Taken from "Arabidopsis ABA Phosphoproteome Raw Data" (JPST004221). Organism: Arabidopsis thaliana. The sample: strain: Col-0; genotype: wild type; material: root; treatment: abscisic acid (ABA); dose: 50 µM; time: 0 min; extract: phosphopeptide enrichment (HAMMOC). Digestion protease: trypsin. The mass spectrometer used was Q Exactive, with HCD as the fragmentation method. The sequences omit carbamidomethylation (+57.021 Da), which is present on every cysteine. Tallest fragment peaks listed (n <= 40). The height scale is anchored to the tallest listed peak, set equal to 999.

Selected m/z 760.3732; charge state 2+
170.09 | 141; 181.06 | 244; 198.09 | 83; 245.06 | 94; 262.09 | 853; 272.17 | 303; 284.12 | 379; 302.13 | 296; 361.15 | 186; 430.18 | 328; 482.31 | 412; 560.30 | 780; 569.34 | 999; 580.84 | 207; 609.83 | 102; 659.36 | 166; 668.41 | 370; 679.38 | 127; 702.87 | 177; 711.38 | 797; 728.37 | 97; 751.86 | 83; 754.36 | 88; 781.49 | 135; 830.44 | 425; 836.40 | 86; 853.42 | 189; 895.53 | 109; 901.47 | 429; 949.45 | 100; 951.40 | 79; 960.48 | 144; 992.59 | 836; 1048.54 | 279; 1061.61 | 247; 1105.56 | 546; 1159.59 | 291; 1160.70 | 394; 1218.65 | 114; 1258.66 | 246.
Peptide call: NM[+15.9949]VS[+79.9663]PNLVSPLPR (confidence 99%)
Modified residues: oxidation on M2 and phosphorylation on S4; Calculated monoisotopic mass: 1518.7266 Da; Precursor error: +3.5 ppm; Intensity explained: 59%; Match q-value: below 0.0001; Precursor neutral mass: 1518.732 Da; Order not shown by the fragments: N1-M2, P10-L11, P12-R13
Ion assignments:
170.09 | 141 = none; 181.06 | 244 = none; 198.09 | 83 = b2-CH4SO; 245.06 | 94 = b2-NH3; 262.09 | 853 = b2; 272.17 | 303 = y2; 284.12 | 379 = none; 302.13 | 296 = none; 361.15 | 186 = b3; 430.18 | 328 = b4-H3PO4; 482.31 | 412 = y4; 560.30 | 780 = none; 569.34 | 999 = y5; 580.84 | 207 = y11-H3PO4 2+; 609.83 | 102 = none; 659.36 | 166 = none; 668.41 | 370 = y6; 679.38 | 127 = none; 702.87 | 177 = none; 711.38 | 797 = prec-H3PO4 2+; 728.37 | 97 = prec-CH4SO 2+; 751.86 | 83 = prec-NH3 2+; 754.36 | 88 = b7-H3PO4; 781.49 | 135 = y7; 830.44 | 425 = none; 836.40 | 86 = none; 853.42 | 189 = b8-H3PO4; 895.53 | 109 = y8; 901.47 | 429 = none; 949.45 | 100 = none; 951.40 | 79 = b8; 960.48 | 144 = none; 992.59 | 836 = y9; 1048.54 | 279 = none; 1061.61 | 247 = y10-H3PO4; 1105.56 | 546 = none; 1159.59 | 291 = y10; 1160.70 | 394 = none; 1218.65 | 114 = none; 1258.66 | 246 = y11.